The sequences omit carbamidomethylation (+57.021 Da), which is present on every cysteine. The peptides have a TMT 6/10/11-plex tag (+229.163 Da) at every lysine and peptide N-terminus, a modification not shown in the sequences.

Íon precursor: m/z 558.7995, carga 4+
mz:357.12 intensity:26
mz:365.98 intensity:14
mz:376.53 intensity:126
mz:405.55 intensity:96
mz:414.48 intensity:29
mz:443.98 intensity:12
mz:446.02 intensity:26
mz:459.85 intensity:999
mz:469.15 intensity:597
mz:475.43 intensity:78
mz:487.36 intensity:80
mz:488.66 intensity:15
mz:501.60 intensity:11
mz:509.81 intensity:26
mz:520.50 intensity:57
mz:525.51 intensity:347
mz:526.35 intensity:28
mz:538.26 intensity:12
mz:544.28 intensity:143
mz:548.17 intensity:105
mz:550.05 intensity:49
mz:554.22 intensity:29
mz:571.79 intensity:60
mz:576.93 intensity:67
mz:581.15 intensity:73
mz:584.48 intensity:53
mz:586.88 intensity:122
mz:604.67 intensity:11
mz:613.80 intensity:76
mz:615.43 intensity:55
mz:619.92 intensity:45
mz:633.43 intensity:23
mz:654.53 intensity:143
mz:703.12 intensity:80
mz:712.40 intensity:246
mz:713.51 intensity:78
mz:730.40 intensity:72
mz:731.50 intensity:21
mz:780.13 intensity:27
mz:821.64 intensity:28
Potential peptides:
1. AADGGERPLAAS(+79.97)PPGTVK [fairly confident]
Mods: phosphorylation on S12 | Calculated mass: 2231.1717 Da | Precursor error: -1.3 ppm | Matched intensity: 25% | Bond coverage: 7 of 17 | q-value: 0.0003 | Protein: Protein Wiz (WIZ, O95785) | Organism: Homo sapiens | Precursor neutral mass: 2231.169 Da
Assignments: b6-H2O = 712.40, b12-H3PO4++ = 654.53, b4 = 544.28, b13-H3PO4++ or y12-H3PO4++ = 703.12, b3 = 487.36, y2 = 475.43, b6 = 730.40, y4-H2O = 615.43, b10++ = 584.48, b11++ = 619.92, b15-H3PO4++ = 780.13, y4 = 633.43, b6 13C = 731.50

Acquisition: Organism: Homo sapiens. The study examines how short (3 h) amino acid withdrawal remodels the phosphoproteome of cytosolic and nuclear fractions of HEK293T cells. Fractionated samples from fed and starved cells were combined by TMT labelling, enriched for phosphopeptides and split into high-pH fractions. Nuclear/cytosolic fractionation; LysC/trypsin digestion, TMT labelling and pooling, Fe-NTA phosphopeptide enrichment, high-pH reversed-phase fractionation (6 fractions); nanoLC on Accucore150 C18, Orbitrap Fusion Lumos, SPS-MS3 TMT. The sample: strain: HEK293T; material: cells; extract: phosphopeptide enrichment (Fe-NTA); fraction: 5. The digestion used trypsin. Fragmentation was carried out by CID, with Orbitrap Fusion Lumos as the instrument. Fragment m/z values are accurate only to about 0.5.